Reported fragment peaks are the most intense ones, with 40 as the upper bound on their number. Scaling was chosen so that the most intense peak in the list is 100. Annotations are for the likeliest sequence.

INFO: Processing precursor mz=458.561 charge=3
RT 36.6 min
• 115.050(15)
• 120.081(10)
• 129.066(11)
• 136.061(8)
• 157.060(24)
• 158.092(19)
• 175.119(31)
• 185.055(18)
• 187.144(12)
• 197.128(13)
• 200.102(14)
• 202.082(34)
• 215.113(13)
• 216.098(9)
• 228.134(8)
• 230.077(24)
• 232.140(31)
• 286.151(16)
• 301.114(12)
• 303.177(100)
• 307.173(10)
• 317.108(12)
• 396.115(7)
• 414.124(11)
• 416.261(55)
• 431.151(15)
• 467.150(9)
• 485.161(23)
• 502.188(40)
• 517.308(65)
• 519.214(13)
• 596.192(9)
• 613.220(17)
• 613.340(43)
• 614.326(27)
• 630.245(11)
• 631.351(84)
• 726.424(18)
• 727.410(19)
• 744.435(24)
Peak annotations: internal AG at 129.066 | y1-NH3 at 158.092 | y1 at 175.119 | b2-NH3 at 185.055 | internal AQ at 200.102 | b2 at 202.082 | y2-NH3 at 215.113 | internal NT at 216.098 | internal IN at 228.134 | internal ND at 230.077 | y2 at 232.140 | y3-NH3 at 286.151 | internal DNA at 301.114 | y3 at 303.177 | y6-H2O++ at 307.173 | b3 at 317.108 | b4-NH3 at 414.124 | y4 at 416.261 | b4 at 431.151 | b5-NH3 at 485.161 | b5 at 502.188 | y5 at 517.308 | b6-NH3 at 613.220 | y6-H2O at 613.340 | y6-NH3 at 614.326 | b6 at 630.245 | y6 at 631.351 | y7-H2O at 726.424 | y7-NH3 at 727.410 | y7 at 744.435
Putative IDs:
  SNDNAQINTLAGR 0.99
PTMs: none; Monoisotopic mass: 1372.6695 Da; Cleavages seen: 11 of 12; Observed mass: 1372.661 Da

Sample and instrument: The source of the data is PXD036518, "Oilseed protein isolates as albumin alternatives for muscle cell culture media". Experimental condition: organism: Brassica napus; material: rapeseed protein isolate; extract: alkaline extraction, acid precipitation, soluble at pH 7.2, ultrafiltration 3 kDa. Enzyme: trypsin. The instrument in this experiment was Orbitrap Exploris 480; ions were fragmented by HCD.